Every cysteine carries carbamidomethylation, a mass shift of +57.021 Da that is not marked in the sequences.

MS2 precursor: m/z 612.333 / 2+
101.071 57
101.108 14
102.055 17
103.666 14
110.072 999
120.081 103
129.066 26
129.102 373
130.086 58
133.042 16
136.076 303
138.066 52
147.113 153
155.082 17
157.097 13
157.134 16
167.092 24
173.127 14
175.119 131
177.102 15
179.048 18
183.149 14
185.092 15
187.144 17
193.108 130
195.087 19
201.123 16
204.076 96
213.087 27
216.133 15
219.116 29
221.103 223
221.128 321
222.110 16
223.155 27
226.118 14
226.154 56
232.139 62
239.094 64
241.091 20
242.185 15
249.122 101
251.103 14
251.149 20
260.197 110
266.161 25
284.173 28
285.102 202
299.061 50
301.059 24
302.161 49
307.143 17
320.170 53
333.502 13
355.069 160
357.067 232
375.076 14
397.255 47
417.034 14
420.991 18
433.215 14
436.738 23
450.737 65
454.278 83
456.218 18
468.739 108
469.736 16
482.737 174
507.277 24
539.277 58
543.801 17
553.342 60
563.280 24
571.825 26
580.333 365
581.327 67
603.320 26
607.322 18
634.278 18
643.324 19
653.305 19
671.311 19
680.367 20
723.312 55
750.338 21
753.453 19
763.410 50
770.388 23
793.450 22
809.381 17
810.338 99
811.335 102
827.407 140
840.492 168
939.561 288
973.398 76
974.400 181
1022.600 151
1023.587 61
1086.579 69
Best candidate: HM[+15.9949]VSSIVGHLK
Confidence: firm
Other possibilities: none close
Molecular formula: C53H90N16O15S
Monoisotopic mass: 1222.6492 Da
Explained intensity: 52%
Backbone bonds with an ion: 9 of 10
Protein match: Actin-related protein T2 (ACTRT2, Q8TDY3)
Position in protein: 33-43
Protein's organism: Homo sapiens
Order not fixed by the main ion series: S5-I6
Interpreted peaks:
mz,ion
101.108,imm. K
110.072,imm. H
129.102,y1-H2O+
130.086,y1-NH3+
147.113,y1+
221.103,b2-CH4SO+
242.185,y2-H2O+
260.197,y2+
285.102,b2+
320.170,b3-CH4SO+
397.255,y3+
454.278,y4+
482.737,b9++
539.277,b10++
543.801,y10++
553.342,y5+
580.333,p-CH4SO++
603.320,p-H2O++
607.322,b6-CH4SO+
643.324,a6+
653.305,b6-H2O+
671.311,b6+
753.453,y7+
763.410,b8-CH4SO+
770.388,b7+
827.407,b8+
840.492,y8+
939.561,y9+
1022.600,y10-CH4SO+

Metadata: The sample under study is from Homo sapiens. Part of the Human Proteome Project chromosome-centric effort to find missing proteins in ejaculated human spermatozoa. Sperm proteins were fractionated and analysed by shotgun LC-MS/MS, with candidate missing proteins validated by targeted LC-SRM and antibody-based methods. The sample: material: ejaculated spermatozoa. Protein digestion was performed with trypsin. Fragmentation by HCD.